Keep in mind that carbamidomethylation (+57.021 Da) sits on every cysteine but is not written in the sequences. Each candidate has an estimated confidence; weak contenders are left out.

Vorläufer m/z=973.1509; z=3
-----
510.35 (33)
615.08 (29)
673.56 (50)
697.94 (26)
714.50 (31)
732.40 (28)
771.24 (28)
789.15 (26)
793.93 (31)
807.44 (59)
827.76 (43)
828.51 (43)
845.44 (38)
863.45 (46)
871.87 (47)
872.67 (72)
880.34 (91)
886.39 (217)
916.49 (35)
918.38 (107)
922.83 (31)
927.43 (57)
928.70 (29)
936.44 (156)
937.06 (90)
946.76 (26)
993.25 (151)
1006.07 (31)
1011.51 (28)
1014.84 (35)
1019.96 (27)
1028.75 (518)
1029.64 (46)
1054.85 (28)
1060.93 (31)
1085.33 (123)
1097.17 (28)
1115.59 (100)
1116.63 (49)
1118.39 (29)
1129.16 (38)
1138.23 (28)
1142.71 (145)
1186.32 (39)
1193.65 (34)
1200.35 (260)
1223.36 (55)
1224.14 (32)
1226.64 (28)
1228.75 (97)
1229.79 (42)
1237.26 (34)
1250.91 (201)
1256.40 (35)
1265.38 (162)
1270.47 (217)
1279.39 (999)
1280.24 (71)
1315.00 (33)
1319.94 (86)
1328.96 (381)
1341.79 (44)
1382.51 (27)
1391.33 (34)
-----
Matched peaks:
* 510.35 = y4
* 673.56 = y5 +Y
* 1115.59 = y9
* 1228.75 = y10 +I
* 1341.79 = y11 +I
* 807.44 = y14^2 +SNA
* 936.44 = y16^2 +EE
* 993.25 = y17^2 +I
* 1028.75 = y18^2 +A
* 1085.33 = y19^2 +I
* 1142.71 = y20^2 +D
* 1200.35 = y21^2 +D
* 1250.91 = y22^2 +T
* 1279.39 = y23^2 +G
* 1328.96 = y24^2 +V
* 1270.47 = y23-H2O^2
* 1319.94 = y24-H2O^2
* 880.34 = y24-H2O^3
* 918.38 = y25-H2O^3
* 916.49 = b9-NH3
* 886.39 = y7 or y24^3
* 1116.63 = y9+i
* 1229.79 = y10+i
Top hit: FNVGTDDIAIEESNAIINDGK[Formyl]YHVVR
Confidence: 0.80
Next best: something else, 0.20
Neutral mass: 2916.431 Da

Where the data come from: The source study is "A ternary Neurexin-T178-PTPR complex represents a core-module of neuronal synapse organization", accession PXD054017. Organisms in this study: Mus musculus and Rattus norvegicus. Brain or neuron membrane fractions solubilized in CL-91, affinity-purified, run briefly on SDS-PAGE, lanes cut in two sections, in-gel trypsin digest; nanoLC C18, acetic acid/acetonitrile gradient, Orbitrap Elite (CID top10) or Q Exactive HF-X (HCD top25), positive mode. Proteolytic enzyme: trypsin. Fragmentation was carried out by CID. Low-resolution MS/MS; allow 0.5 m/z on fragment masses.